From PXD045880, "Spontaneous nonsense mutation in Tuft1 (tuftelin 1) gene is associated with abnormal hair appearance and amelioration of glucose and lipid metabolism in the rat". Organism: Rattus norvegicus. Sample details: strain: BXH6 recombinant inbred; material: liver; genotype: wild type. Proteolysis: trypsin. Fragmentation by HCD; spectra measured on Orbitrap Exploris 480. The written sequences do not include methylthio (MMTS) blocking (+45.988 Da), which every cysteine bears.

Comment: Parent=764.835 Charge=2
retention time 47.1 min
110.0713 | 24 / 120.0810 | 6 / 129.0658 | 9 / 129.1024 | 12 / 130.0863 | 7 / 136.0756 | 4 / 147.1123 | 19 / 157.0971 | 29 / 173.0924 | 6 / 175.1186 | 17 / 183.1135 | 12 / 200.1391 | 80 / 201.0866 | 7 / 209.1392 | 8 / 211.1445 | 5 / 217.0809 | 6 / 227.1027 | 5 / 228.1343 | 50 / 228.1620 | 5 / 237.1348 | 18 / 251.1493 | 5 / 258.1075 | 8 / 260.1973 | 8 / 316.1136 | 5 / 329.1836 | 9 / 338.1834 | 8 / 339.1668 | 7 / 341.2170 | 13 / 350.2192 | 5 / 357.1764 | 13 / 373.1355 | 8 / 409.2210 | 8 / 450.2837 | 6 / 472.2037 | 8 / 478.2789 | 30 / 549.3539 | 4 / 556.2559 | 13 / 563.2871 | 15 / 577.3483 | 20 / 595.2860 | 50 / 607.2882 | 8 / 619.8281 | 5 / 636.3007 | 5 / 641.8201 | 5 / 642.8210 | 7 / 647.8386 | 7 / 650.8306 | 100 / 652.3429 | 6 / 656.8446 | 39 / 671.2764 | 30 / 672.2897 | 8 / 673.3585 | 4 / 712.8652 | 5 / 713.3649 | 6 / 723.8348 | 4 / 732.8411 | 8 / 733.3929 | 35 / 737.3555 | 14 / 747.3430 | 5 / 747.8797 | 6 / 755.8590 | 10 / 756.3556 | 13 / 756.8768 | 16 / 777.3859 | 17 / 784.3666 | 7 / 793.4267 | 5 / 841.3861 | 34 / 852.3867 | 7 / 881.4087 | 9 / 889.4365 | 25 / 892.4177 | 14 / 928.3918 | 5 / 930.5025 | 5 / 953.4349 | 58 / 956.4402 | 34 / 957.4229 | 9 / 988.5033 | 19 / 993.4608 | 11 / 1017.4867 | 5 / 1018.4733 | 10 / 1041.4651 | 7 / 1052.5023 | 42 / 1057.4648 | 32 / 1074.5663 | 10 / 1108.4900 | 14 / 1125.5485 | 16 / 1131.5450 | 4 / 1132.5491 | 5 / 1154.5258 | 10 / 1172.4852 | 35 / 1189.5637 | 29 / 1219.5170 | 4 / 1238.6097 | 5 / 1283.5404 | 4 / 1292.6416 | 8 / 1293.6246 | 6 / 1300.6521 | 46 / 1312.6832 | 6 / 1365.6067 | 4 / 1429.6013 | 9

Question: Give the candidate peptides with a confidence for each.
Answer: VGAEDTDGIDM(+15.99)AYR, probability 0.99

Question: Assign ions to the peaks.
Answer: a2+ (129.1024); immonium Y (136.0756); b2+ (157.0971); y1+ (175.1186); a3+ (200.1391); b3+ (228.1343); internal-GAE (258.1075); internal-AED (316.1136); a4+ (329.1836); y2+ (338.1834); b4-H2O+ (339.1668); b4+ (357.1764); internal-GAED (373.1355); y3+ (409.2210); b5+ (472.2037); y4+ (556.2559); y5+ (671.2764); y7-CH4SO+ (777.3859); y6+ (784.3666); y7+ (841.3861); y8-CH4SO+ (892.4177); y9-CH4SO+ (993.4608); y9+ (1057.4648); y10-CH4SO+ (1108.4900); y10+ (1172.4852); y13+ (1429.6013)
Probably co-isolated: NLLHVTDTGVGM(+15.99)TR, 2+, precursor 765.39. Ions: b3+ (341.2170); b4+ (478.2789); b5+ (577.3483); y8+ (852.3867); y9+ (953.4349); y10+ (1052.5023); y11+ (1189.5637)